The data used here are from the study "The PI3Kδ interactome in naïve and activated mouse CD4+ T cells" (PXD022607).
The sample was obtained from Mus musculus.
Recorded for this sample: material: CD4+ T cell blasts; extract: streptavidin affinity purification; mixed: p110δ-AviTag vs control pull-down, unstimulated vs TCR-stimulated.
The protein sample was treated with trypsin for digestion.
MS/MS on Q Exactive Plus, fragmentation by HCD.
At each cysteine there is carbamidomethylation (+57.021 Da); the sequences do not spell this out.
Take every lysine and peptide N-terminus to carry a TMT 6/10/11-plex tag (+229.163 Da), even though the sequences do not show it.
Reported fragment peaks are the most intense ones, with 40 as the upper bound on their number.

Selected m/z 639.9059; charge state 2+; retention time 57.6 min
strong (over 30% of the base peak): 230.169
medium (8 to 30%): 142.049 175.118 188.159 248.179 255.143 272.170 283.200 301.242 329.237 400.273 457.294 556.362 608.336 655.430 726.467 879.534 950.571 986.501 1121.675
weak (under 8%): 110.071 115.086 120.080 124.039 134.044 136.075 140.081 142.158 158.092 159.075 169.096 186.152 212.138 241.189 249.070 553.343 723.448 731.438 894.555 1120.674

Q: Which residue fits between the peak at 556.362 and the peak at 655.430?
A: The residue mass of valine (V) is 99.068, which matches the gap of 99.068.

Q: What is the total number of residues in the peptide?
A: Peptide length = 11 residues.

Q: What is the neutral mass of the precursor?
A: The m/z less the proton mass (1.00728), all multiplied by 2, is 1277.797 Da.

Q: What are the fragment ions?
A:
175.118: y1
272.170: y2
553.343: y5
723.448: y7
879.534: y9
950.571: y10
329.237: b1
400.273: b2
457.294: b3
556.362: b4
655.430: b5
726.467: b6
894.555: b8
158.092: y1-NH3
255.143: y2-NH3
301.242: a1
169.096: internal AP
230.169: intact tag

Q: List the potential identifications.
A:
1) VAGVVAPALPR: almost certain